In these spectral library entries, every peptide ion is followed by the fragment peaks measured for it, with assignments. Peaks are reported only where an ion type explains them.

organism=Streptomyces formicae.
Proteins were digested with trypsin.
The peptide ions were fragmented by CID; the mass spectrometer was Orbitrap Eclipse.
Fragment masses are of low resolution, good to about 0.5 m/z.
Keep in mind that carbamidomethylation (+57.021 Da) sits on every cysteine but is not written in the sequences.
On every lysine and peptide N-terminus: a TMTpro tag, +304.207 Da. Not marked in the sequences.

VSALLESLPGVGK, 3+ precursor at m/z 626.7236
381.27 798 y5++
437.84 37 y6++
451.30 220 y1
452.37 28 y1 M+1
459.28 70 b6++
493.84 175 b7-H2O++
502.73 143 b7++
508.36 851 y2
509.32 125 y2 M+1
550.31 999 b8-H2O++
559.31 333 b8++
607.37 58 y3
607.97 66 b9++
664.41 68 y4
685.93 833 b11++
714.42 121 b12++
761.51 869 y5
762.50 230 y5 M+1
788.49 49 b5
986.60 88 b7-H2O
987.55 41 b7-H2O M+1
1099.64 100 b8-H2O
1117.71 431 b8
1118.67 150 b8 M+1
Conf.: very strong

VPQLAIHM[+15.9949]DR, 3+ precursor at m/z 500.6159
175.07 131 y1
344.11 262 y5++
404.32 765 b1
407.23 652 b5++
436.22 369 y7++
532.38 212 b7++
574.25 834 y4
575.22 157 y4 M+1
629.35 999 b3
630.35 147 b3 M+1
663.31 474 b9++
687.31 573 y5
688.35 146 y5 M+1
742.49 157 b4
758.26 513 y6
759.38 137 y6 M+1
813.50 330 b5
871.41 165 y7
926.61 113 b6
Conf.: very strong

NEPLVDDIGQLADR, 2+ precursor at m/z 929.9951
419.26 111 b1
474.20 39 y4
520.17 100 a2
548.27 432 b2
659.34 77 y6
758.46 189 b4
772.42 976 y7
773.22 59 y7 M+1
829.65 60 a5
857.43 163 b5
870.44 25 y8-NH3
887.41 593 y8
888.51 85 y8 M+1
972.56 485 b6
973.58 67 b6 M+1
1002.44 210 y9
1070.50 31 b7-NH3
1087.55 911 b7
1088.45 80 b7 M+1
1101.59 90 y10
1200.65 132 b8
1214.57 48 y11
1257.68 50 b9
1311.65 999 y12
1312.61 234 y12 M+1
1385.64 62 b10
1440.68 170 y13
1441.62 45 y13 M+1
1684.88 365 b13
1685.79 102 b13 M+1
Conf.: very strong

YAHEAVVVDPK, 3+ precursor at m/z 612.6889
274.69 20 y2++
403.27 43 b4++
438.73 212 b5++
451.29 85 y1
488.30 533 b6++
537.80 712 b7++
548.40 767 y2
549.38 113 y2 M+1
580.80 51 y8++
587.38 457 b8++
644.88 999 b9++
663.41 340 y3
664.39 78 y3 M+1
676.32 21 b3
693.32 24 b10++
762.51 255 y4
763.49 69 y4 M+1
861.56 124 y5
862.51 44 y5 M+1
960.55 25 y6
Conf.: very strong

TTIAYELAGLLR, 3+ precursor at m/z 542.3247
288.15 137 y2
401.28 150 y3
427.76 246 b5++
458.30 951 y4
459.25 163 y4 M+1
467.77 100 y8++
483.24 44 b6-H2O++
492.28 543 b6++
503.45 65 y9++
507.38 77 b2
529.33 384 y5
530.44 113 y5 M+1
548.81 432 b7++
584.28 999 b8++
612.84 256 b9++
620.33 112 b3
642.40 191 y6
669.33 160 b10++
691.40 234 b4
692.35 43 b4 M+1
726.08 196 b11++
771.46 80 y7
854.48 55 b5
983.53 115 b6
984.44 36 b6 M+1
Conf.: very strong